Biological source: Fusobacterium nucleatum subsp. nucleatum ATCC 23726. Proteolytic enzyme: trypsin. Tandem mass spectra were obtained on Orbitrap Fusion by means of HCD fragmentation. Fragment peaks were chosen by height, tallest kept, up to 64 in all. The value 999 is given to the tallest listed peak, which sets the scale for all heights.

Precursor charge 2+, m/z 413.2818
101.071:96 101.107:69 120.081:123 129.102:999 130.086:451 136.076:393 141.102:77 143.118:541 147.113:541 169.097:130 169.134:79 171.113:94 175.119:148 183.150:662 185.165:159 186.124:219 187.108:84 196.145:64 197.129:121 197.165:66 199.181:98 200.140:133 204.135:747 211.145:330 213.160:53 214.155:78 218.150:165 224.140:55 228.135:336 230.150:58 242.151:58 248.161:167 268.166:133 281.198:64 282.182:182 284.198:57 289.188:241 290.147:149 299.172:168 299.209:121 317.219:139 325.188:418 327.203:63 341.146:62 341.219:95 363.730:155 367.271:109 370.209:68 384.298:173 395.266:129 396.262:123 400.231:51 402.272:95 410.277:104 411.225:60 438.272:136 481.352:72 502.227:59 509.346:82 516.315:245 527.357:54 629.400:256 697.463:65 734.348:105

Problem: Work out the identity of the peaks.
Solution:
101.107: a1
129.102: y1-H2O
130.086: y1-NH3
147.113: y1
169.097: b2-NH3
186.124: b2
187.108: y2-NH3
204.135: y2
268.166: int. PIG
281.198: b3-H2O
282.182: b3-NH3
284.198: int. GLI
299.209: b3
317.219: y3
395.266: b4-NH3
396.262: y4-H2O
481.352: a5
509.346: b5
527.357: y5
697.463: y7

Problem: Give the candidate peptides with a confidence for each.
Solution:
#1 KGLIPIGK: 99%

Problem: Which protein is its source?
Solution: 34 kDa membrane antigen (HMPREF0397_0432, D5RB47), residues 153 to 160.

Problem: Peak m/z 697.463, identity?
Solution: For m/z 697.463, the assignment is y7: the last 7 residues (GLIPIGK), charge 1+.

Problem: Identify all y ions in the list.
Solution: y1, y2, y3, y5 and y7.

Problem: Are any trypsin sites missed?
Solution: The count is 1, after K1.